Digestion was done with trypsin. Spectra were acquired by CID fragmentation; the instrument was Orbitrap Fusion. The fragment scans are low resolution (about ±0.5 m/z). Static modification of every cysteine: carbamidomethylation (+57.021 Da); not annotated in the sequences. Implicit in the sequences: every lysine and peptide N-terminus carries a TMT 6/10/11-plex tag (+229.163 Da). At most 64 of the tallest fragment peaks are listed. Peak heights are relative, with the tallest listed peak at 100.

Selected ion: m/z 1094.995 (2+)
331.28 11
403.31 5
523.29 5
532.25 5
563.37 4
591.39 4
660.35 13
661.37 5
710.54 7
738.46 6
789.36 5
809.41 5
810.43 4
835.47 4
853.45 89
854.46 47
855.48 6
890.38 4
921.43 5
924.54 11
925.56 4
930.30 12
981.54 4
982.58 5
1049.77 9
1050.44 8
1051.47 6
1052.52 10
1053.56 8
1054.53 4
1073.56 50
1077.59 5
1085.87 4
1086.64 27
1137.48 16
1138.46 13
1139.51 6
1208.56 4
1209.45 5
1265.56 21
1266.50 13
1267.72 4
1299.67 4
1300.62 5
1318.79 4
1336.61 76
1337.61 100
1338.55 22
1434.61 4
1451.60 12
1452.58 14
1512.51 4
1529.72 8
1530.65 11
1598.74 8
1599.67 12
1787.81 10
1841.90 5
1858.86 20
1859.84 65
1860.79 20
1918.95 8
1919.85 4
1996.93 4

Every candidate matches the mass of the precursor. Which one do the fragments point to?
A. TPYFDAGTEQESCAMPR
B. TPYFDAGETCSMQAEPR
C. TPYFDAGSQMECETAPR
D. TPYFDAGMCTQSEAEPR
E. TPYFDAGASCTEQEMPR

Answer: E, TPYFDAGASCTEQEMPR. The counts of b and y ions that match are 14 for A, 13 for B, 13 for C, 14 for D and 24 for E.

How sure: 0.99
Peaks accounted for:
403.31,y3
532.25,y4
660.35,y5
789.36,y6
890.38,y7
1050.44,y8
1137.48,y9
1208.56,y10
1265.56,y11
1336.61,y12
1451.60,y13
1598.74,y14
1858.86,y16
930.30,y16²⁺
331.28,b1
591.39,b3
738.46,b4
853.45,b5
924.54,b6
981.54,b7
1052.52,b8
1299.67,b10
1529.72,b12
1434.61,y13-NH3
1841.90,y16-NH3
835.47,b5-H2O
1996.93,b16-H2O
563.37,a3
710.54,a4
661.37,y5 isotope
854.46,b5 isotope
925.56,b6 isotope
1051.47,y8 isotope
1053.56,b8 isotope
1138.46,y9 isotope
1266.50,y11 isotope